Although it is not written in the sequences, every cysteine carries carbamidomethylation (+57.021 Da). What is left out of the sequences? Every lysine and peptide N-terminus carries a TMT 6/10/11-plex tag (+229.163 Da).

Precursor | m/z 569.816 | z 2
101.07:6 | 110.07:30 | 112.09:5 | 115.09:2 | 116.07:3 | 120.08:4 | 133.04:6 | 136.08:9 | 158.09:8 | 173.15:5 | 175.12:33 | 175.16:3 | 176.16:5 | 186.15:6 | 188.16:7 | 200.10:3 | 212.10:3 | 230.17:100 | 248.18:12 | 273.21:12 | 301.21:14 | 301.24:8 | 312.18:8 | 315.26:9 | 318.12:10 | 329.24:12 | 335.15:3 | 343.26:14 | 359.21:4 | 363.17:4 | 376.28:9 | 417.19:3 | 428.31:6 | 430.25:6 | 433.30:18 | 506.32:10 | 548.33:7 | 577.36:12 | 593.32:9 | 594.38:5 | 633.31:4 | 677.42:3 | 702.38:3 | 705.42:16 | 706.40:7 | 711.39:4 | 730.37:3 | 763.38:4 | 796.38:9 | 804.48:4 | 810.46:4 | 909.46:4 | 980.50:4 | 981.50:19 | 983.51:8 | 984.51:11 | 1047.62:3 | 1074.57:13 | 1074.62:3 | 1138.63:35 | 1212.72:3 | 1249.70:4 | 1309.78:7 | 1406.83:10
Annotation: y1 +R 175.12 | y2 +C 335.15 | y5 +AQV 633.31 | y6 +Y 796.38 | b1 +L 343.26 | b2 +Y 506.32 | b3 +A 577.36 | b4 +Q 705.42 | b5 +V 804.48 | y1-NH3 158.09 | y2-NH3 318.12 | y3-NH3 417.19 | a1 315.26 | a4 677.42 | p 1138.63 | int YAQ 363.17 | immonium Q 101.07 | immonium R-NH3 112.09 | immonium C(cam) 133.04 | immonium Y 136.08 | tag ion 230.17
Peptide candidates:
  LYAQVCR - 98%
Formula: C47[13C]4H84N13[15N]O13S
Calculated monoisotopic mass: 1137.6168 Da
Bonds covered: 6 of 6
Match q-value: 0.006
Observed mass: 1137.617 Da
Residues the ladder does not order: none

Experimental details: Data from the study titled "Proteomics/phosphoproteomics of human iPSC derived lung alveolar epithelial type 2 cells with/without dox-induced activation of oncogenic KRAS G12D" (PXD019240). Taxon: Homo sapiens. The sample: strain: iPSC line with NKX2-1 GFP and SFTPC tdTomato reporters; material: iPSC-derived alveolar epithelial type 2 cells; genotype: doxycycline-inducible KRAS G12D in AAVS1; extract: whole proteome; tmt mix: doxycycline vs vehicle. The protease used was trypsin. Instrument for these spectra: Q Exactive HF-X. The software merged each recognised isotope cluster into one peak at charge 1.